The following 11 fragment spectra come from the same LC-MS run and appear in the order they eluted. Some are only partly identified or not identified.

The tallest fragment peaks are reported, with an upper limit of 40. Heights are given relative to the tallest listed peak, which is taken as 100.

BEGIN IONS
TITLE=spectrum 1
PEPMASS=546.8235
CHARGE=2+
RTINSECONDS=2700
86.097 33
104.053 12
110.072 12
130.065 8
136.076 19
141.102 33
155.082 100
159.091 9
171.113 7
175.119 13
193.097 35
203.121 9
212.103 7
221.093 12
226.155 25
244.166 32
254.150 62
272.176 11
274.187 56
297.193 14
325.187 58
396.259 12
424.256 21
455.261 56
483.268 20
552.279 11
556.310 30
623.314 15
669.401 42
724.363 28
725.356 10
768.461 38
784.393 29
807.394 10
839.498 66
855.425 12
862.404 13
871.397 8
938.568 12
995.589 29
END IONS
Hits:
- PGVAVITPNPK (0.99)
Calculated monoisotopic mass: 1091.6339 Da | Neutral mass: 1091.632 Da | Order taken from the database: P8-N9, P10-K11
Fragment ions:
ion	m/z
L/I immonium	86.097
b2	155.082
internal-VA	171.113
internal-PN	212.103
a3	226.155
y2	244.166
b3	254.150
a4	297.193
b4	325.187
a5	396.259
b5	424.256
y4	455.261
y5	556.310
y7	768.461
y8	839.498
y9	938.568
y10	995.589

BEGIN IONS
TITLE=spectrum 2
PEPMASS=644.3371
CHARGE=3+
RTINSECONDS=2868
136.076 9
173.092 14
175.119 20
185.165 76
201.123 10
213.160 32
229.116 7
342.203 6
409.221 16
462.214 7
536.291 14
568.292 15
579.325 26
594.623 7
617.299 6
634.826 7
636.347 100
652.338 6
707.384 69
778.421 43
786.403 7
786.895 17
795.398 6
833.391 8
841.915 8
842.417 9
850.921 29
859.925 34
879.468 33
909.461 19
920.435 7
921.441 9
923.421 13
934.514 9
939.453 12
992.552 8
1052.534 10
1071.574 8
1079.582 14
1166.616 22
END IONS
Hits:
- IVEQGTH[Oxidation]ASLTAAGGLYAR (0.50)
Neutral mass: 1929.989 Da
Fragment ions:
ion	m/z
Y immonium	136.076
internal-TA	173.092
y1	175.119
a2	185.165
internal-SL	201.123
b2	213.160
b3	342.203
y3	409.221
b11-H2O²⁺	568.292
y5	579.325
y6	636.347
y13²⁺	652.338
y7	707.384
y8	778.421
y16-H2O²⁺	786.403
y16-NH3²⁺	786.895
y16²⁺	795.398
y17-H2O²⁺	850.921
y17²⁺	859.925
y9	879.468
y18²⁺	909.461
b9-H2O	921.441
b9	939.453
y10	992.552
b10	1052.534
y11	1079.582

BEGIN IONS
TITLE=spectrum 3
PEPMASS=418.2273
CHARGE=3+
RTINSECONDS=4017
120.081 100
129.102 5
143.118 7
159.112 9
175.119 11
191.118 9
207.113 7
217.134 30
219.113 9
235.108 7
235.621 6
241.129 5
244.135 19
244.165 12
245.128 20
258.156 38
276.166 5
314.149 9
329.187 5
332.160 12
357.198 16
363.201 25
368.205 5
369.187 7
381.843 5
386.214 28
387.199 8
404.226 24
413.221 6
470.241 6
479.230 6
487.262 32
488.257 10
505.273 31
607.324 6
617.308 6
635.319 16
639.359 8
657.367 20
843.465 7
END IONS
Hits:
- FPFSVGLTQSR[Methyl] (0.75)
Neutral mass: 1251.660 Da
Fragment ions:
ion	m/z
F immonium	120.081
internal-FS-CO	207.113
a2	217.134
internal-FS	235.108
y4-H2O²⁺	244.135
b2	245.128
y2-H2O	258.156
y2	276.166
internal-PFS-H2O	314.149
y6-H2O²⁺	329.187
internal-PFS	332.160
y3-H2O	386.214
y3-NH3	387.199
y3	404.226
b4	479.230
y4-H2O	487.262
y4	505.273
a6	607.324
b6-H2O	617.308
b6	635.319
y6-H2O	657.367
y8-H2O	843.465

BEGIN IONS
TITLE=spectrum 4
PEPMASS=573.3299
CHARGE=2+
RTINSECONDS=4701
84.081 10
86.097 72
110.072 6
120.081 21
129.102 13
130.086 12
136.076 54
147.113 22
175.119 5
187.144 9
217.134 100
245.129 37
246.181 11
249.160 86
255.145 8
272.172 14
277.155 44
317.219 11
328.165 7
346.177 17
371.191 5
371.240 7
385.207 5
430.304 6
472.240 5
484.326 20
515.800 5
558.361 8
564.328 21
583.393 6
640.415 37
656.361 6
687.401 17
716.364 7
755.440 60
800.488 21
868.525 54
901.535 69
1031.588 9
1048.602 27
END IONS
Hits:
- PFTLEQLAVK (0.99)
Calculated monoisotopic mass: 1144.6492 Da | Source protein: histidine kinase (EHO51_06575, A0A3G8M5J0) | Protein positions: 607-616 | Neutral mass: 1144.645 Da | Order taken from the database: none
Fragment ions:
ion	m/z
K-NH3 immonium	84.081
L/I immonium	86.097
F immonium	120.081
y1-H2O	129.102
y1-NH3	130.086
y1	147.113
a2	217.134
b2	245.129
y2	246.181
y3	317.219
b3-H2O	328.165
b3	346.177
internal-LEQ	371.191
y4	430.304
internal-TLEQ	472.240
y9-H2O²⁺	515.800
y5	558.361
precursor-H2O²⁺	564.328
y6	687.401
b6	716.364
y7	800.488
y8	901.535
y9	1048.602

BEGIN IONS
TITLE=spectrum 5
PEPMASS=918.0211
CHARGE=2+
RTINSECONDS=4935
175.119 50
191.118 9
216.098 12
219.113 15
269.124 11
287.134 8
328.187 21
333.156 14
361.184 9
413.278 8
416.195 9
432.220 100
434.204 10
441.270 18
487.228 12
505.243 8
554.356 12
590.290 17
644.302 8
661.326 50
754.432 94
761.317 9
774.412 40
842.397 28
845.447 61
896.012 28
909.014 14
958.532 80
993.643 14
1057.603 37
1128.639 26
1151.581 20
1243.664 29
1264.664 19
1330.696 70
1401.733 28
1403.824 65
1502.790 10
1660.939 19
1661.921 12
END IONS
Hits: no peptide assigned
Neutral mass: 1834.028 Da

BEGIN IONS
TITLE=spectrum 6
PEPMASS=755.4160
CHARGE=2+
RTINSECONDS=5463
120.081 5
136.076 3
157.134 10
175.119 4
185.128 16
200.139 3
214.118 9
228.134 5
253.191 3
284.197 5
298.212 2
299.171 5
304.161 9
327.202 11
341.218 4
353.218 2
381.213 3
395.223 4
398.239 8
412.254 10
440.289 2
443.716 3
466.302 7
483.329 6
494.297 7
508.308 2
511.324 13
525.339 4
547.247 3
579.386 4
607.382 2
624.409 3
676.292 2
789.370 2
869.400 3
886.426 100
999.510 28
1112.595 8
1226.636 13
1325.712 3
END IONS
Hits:
- ALVNLLPLEQN[Deamidated]ER (0.70)
- ALVNLLPLEQ[Deamidated]NER (0.30)
Source protein: DNA gyrase subunit A (gyrA, A0ABX6ED46) | Protein positions: 619-631 | Neutral mass: 1508.817 Da
Fragment ions, assuming the first:
ion	m/z
a2	157.134
y1	175.119
b2	185.128
internal-NL-CO	200.139
internal-VN	214.118
internal-NL	228.134
b3	284.197
y2	304.161
internal-LVN	327.202
internal-NLL	341.218
b4-NH3	381.213
b4	398.239
internal-LVNL	440.289
y7²⁺	443.716
a5	483.329
b5-NH3	494.297
b5	511.324
y4	547.247
b6-NH3	607.382
b6	624.409
y5	676.292
y6	789.370
y7-NH3	869.400
y7	886.426
y8	999.510
y9	1112.595
y10	1226.636
y11	1325.712

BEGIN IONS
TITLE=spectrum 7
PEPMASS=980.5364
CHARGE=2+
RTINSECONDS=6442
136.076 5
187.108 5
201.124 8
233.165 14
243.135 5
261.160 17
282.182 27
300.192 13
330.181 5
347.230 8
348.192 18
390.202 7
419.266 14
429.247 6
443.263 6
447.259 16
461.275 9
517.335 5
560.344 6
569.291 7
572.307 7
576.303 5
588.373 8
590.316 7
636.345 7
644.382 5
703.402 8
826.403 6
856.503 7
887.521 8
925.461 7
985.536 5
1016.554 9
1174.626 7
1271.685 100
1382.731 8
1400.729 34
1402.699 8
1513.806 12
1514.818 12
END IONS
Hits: unassigned
Neutral mass: 1959.058 Da

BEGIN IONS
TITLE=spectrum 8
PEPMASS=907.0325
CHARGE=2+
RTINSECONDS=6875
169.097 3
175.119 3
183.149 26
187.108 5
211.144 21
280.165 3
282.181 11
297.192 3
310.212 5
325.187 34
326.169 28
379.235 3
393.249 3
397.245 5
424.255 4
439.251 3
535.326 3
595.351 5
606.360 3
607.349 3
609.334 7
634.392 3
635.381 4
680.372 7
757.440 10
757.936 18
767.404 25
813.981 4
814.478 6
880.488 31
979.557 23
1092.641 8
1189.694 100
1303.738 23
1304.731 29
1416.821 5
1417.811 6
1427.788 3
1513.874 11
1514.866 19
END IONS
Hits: unassigned
Neutral mass: 1812.050 Da

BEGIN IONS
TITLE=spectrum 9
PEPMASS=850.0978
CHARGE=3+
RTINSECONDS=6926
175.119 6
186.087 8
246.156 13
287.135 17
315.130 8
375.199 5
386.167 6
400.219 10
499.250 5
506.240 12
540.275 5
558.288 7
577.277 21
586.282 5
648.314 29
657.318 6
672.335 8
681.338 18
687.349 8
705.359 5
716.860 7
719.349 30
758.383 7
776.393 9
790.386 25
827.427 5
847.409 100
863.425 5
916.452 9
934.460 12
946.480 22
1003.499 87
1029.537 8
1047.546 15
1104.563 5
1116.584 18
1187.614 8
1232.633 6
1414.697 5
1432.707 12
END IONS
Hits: unassigned
Neutral mass: 2547.272 Da

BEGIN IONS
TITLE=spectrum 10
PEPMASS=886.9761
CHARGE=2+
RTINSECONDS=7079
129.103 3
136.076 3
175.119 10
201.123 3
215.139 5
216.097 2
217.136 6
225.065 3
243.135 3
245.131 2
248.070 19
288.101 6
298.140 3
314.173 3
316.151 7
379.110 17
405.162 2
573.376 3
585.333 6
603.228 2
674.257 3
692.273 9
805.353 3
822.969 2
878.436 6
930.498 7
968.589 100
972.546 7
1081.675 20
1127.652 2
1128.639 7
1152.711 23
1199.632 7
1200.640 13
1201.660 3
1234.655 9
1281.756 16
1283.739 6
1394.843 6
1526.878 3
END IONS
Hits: unassigned
Neutral mass: 1771.938 Da

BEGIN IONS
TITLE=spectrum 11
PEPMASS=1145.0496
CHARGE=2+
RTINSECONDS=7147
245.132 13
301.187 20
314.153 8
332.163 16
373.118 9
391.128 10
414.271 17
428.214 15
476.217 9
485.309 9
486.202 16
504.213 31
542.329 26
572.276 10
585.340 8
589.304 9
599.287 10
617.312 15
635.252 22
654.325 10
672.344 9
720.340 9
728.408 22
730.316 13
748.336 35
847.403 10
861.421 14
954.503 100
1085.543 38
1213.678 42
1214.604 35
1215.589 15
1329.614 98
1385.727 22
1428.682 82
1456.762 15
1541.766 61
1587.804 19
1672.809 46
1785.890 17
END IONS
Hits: unknown
Neutral mass: 2288.085 Da

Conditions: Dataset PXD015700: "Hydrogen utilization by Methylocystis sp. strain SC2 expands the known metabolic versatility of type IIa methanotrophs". The sample was obtained from Methylocystis hydrogenophila. Sample details: strain: SC2; material: cells. Digestion of the proteins employed trypsin. Instrument = Q Exactive.